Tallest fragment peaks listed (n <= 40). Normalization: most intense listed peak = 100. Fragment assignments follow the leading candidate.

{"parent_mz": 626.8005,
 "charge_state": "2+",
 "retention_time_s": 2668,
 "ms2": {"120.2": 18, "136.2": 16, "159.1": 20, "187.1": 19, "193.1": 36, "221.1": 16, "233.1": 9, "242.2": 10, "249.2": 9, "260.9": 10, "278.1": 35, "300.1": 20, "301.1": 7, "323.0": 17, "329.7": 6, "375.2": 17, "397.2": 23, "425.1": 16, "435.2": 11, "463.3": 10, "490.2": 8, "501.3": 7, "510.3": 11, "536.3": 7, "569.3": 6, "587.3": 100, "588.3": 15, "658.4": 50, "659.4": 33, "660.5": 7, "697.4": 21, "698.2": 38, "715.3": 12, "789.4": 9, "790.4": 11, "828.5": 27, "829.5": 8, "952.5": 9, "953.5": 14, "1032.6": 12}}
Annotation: 375.2 y4, 490.2 y5, 587.3 y6, 715.3 y7, 828.5 y8, 1032.6 y10, 221.1 b2, 278.1 b3, 425.1 b4, 187.1 y2-NH3, 569.3 y6-H2O, 697.4 y7-H2O, 193.1 a2, 397.2 a4, 510.3 a5, 120.2 Imm-F, 136.2 Imm-Y, 588.3 y6 isotope, 829.5 y8 isotope
Sequence: GYGFIQPDNGGK, probability 99%
Mods: none
Share of listed intensity explained: 57%
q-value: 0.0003
Precursor neutral mass: 1251.586 Da

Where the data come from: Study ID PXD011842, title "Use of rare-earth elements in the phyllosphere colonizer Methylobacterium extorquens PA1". Sample from Methylorubrum extorquens PA1. Sample conditions: strain: PA1; material: bacterial cells; setting: in planta (Arabidopsis thaliana phyllosphere). Protease for the digest: trypsin. The peptide ions were fragmented by HCD; the mass spectrometer was Orbitrap Fusion. Fragments were measured at unit resolution, so match them within 0.5 m/z.